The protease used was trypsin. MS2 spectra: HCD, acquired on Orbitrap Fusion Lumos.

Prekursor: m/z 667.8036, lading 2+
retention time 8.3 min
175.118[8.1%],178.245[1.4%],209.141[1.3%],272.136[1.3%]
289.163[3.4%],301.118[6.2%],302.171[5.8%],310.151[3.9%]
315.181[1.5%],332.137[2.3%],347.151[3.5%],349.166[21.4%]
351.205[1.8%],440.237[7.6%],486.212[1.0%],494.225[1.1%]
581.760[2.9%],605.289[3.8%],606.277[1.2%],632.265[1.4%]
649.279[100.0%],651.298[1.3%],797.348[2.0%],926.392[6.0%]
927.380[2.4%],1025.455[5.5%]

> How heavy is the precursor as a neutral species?
It is 1333.593 Da, since (m/z − 1.00728) × 2 gives that value.

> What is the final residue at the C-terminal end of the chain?
R, arginine.

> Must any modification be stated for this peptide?
The answer is no.

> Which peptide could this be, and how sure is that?
TAHVEYETDNR 0.99

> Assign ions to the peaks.
175.118 y1; 272.136 y2-NH3; 289.163 y2; 310.151 b3; 581.760 y9^2+; 797.348 y6; 926.392 y7; 1025.455 y8

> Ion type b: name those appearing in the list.
b3.

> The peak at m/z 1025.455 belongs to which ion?
Identity of m/z 1025.455: y8 - the last 8 residues (VEYETDNR), charge 1+.